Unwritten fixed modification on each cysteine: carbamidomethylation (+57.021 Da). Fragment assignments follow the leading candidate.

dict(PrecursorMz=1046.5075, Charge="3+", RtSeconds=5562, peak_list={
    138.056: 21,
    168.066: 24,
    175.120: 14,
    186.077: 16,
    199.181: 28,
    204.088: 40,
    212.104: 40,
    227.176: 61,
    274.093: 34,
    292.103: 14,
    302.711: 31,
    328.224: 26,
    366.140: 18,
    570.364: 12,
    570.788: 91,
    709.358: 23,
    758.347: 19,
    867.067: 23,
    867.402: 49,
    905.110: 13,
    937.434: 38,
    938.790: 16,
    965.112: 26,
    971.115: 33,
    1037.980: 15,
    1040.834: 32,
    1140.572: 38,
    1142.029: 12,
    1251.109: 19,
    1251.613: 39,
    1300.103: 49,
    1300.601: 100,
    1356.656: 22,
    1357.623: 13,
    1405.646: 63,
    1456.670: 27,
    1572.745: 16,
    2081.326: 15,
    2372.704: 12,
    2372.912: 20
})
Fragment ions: y(1) (175.12), a(2) (199.18), internal PN (212.10), b(2) (227.18), b(3) (328.22), y(9)++ (570.79), y(12)-H3PO4++ (709.36), y(12)++ (758.35), y(26)+++ (937.43), y(27)+++ (971.12), p-NH3+++ (1040.83), y(9) (1140.57), y(24)-H3PO4++ (1251.11), y(24)-H3PO4++ M+1 (1251.61), y(24)++ (1300.10), y(24)++ M+1 (1300.60), y(26)-H3PO4++ (1356.66), y(26)++ (1405.65)
ID: LLTPNPGYGTQAGPSPAPPT(ph)PPEEEDLRR - 60%
Neutral mass: 3136.501 Da

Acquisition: The sample comes from Homo sapiens. The sample: material: brain tissue, perirhinal cortex; clinical group: Alzheimer's disease (Braak stage III-IV); extract: Fe(III)-IMAC phosphopeptide enrichment. Cleavage enzyme: trypsin. For these measurements the instrument was Q Exactive HF and fragmentation was done by HCD.